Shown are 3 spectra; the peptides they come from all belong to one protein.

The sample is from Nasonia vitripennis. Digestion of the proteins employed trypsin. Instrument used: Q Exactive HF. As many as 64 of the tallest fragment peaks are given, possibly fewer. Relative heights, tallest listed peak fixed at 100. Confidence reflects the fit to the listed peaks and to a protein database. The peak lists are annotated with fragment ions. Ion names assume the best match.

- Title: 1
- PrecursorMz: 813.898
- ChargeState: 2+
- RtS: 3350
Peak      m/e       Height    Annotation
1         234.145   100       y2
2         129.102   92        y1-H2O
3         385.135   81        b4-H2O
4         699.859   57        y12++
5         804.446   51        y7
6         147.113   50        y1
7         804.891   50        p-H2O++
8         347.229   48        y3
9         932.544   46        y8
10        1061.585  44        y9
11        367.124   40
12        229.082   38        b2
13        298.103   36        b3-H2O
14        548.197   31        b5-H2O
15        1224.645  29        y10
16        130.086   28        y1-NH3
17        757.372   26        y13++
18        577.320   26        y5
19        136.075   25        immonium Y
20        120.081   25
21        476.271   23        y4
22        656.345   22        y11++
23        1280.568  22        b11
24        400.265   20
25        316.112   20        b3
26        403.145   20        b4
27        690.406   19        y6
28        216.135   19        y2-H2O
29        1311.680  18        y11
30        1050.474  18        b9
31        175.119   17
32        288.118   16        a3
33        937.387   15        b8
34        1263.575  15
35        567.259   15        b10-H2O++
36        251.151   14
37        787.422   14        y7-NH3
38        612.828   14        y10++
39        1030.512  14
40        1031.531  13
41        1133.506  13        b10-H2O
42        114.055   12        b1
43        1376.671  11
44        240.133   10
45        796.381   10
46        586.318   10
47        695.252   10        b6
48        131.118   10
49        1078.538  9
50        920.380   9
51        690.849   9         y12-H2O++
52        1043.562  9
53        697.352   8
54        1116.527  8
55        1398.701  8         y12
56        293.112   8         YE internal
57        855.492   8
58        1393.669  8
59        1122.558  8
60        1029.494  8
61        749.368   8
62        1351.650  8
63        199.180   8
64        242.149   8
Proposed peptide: [+42.0106]-ADSSYEKNLTELSK
Conf.: almost certain, 99%
Close rivals: -

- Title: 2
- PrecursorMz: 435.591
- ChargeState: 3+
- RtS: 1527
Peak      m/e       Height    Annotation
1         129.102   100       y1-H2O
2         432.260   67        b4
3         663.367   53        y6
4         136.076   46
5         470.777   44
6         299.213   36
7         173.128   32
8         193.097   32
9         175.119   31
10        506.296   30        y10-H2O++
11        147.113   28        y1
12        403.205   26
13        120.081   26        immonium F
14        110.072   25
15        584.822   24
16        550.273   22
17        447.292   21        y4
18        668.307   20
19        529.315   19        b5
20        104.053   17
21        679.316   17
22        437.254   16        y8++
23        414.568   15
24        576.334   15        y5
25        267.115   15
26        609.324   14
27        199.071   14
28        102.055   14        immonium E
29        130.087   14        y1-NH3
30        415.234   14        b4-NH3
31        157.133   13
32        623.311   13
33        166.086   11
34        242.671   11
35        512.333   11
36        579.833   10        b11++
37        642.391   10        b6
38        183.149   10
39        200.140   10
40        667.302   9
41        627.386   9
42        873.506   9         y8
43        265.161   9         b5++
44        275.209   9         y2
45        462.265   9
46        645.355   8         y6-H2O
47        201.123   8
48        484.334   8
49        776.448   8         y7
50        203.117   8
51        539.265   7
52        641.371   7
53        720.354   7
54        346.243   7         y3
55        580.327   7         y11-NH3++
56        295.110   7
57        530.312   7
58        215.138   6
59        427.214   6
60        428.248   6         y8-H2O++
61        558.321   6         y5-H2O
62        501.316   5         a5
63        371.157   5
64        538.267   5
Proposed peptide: KFGVPLSETAKK
Conf.: almost certain, 99%
Close rivals: -
Likely also present: RKGGIIEFGGNR/3 at m/z 435.25, with y1 175.12, y4 403.21, b5 512.33, y5 550.27, y6 679.32

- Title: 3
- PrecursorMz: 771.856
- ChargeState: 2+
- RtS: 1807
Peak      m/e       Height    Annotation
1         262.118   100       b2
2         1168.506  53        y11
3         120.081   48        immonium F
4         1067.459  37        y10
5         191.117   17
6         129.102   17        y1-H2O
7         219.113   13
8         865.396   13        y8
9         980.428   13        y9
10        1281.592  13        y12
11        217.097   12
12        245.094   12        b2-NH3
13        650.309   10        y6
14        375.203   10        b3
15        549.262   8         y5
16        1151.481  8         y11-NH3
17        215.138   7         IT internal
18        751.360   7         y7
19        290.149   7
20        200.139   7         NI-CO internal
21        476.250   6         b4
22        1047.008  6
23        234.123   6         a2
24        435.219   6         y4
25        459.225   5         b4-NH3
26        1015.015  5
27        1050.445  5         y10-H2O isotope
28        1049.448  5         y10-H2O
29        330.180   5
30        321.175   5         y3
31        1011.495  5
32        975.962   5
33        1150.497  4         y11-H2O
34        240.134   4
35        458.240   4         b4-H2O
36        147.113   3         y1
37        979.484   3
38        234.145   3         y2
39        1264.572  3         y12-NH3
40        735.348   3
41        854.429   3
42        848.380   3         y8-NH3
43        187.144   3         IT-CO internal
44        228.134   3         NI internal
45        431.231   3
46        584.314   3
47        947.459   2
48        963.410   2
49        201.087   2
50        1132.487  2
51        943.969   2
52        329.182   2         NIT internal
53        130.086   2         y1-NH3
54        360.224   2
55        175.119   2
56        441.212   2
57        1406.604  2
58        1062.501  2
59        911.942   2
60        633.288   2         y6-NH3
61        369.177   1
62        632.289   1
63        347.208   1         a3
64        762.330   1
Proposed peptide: FNITSDNTTNNSSK
Conf.: almost certain, 99%
Close rivals: -

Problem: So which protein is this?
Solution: SAP domain-containing protein (100114158, A0A7M7G652).

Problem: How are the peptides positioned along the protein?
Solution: ADSSYEKNLTELSK (2-15), KFGVPLSETAKK (158-169), FNITSDNTTNNSSK (176-189).

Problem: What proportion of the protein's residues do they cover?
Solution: 16% of the sequence (40 out of 255 residues).